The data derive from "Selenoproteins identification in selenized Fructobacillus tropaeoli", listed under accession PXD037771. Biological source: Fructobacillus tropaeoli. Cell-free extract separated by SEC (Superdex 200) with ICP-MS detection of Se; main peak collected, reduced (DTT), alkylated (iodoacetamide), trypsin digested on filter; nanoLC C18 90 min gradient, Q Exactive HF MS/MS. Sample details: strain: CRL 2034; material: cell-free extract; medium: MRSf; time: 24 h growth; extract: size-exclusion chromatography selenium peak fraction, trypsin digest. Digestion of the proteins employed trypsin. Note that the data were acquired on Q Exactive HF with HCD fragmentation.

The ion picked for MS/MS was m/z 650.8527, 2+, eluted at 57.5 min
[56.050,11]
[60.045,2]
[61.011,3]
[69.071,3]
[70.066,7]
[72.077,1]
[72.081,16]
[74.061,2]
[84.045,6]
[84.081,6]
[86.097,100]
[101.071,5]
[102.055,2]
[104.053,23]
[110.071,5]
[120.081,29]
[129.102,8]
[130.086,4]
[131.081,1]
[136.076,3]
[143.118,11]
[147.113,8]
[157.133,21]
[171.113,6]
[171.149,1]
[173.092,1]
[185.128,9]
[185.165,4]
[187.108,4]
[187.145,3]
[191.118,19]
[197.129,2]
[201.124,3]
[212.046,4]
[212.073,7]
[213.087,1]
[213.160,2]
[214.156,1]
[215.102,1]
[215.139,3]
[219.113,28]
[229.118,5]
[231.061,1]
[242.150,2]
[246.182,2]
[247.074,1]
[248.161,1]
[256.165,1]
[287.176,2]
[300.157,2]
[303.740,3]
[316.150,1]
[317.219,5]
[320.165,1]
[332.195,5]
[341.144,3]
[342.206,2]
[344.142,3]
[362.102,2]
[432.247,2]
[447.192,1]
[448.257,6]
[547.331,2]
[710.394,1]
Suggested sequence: FAIATSYVMGIK (confident)
Modified residues: none | Monoisotopic mass: 1299.6897 Da | Precursor error: +0.9 ppm | Share of listed intensity explained: 73% | Backbone bonds with an ion: 7 of 11 | Precursor neutral mass: 1299.691 Da | Residues whose order the peaks leave open: F1-A2, A4-S6, G10-I11
Peak assignments:
y1	147.113
y3	317.219
y4	448.257
y5	547.331
y6	710.394
b2	219.113
b3	332.195
y1-H2O	129.102
y1-NH3	130.086
a2	191.118
internal GI-CO	143.118
internal AI-CO	157.133
internal GI	171.113
internal AT	173.092
internal AI	185.128
internal AIA	256.165
imm. S	60.045
imm. V	72.081
imm. T	74.061
imm. K-NH3	84.081
imm. L/I	86.097
imm. M	104.053
imm. F	120.081
imm. Y	136.076